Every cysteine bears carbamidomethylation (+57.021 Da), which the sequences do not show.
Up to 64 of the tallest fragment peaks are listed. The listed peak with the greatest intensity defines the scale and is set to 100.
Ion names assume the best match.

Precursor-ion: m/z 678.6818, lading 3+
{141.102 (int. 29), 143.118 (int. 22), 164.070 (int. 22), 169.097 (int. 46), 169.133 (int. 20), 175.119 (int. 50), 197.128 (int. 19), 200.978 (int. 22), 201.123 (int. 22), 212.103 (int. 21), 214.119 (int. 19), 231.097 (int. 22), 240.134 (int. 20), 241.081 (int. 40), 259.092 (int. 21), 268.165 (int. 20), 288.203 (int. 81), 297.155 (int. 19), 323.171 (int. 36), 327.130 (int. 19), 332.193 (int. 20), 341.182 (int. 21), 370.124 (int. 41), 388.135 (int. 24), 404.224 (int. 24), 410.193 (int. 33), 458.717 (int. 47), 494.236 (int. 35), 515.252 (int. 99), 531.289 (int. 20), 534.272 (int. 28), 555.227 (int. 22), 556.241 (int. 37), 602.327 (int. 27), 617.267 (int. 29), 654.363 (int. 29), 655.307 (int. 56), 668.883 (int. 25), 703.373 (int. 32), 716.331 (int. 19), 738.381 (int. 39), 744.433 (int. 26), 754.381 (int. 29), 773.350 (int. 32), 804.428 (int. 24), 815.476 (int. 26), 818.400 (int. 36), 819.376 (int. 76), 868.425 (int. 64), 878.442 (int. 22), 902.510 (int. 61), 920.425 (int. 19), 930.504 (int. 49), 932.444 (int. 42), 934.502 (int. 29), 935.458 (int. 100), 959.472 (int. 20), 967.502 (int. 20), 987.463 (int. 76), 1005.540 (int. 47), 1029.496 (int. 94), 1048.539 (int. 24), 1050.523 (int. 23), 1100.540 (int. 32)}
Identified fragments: 175.119 is y1+, 288.203 is y2+, 531.289 is y4+, 602.327 is y5+, 703.373 is y6+, 818.400 is y7+, 932.444 is y8+, 1029.496 is y9+, 515.252 is y9++, 1100.540 is y10+, 738.381 is b6+, 934.502 is b8+, 1005.540 is b9+, 268.165 is int(PVA), 327.130 is int(PND)
Sequence: LKEGYFPVAPNDTAQDIR, 99%
Calculated mass: 2033.0218 Da
Precursor mass error: +0.9 ppm
Explained intensity: 30%
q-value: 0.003
Neutral mass: 2033.024 Da
Cleavage: one end was not made by the enzyme

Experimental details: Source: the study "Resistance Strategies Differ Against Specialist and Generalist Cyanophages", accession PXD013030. Sample details: organism: Synechococcus; treatment: cyanophage infection. The digesting enzyme was trypsin. Instrument used: Q Exactive. Fragmentation used: HCD.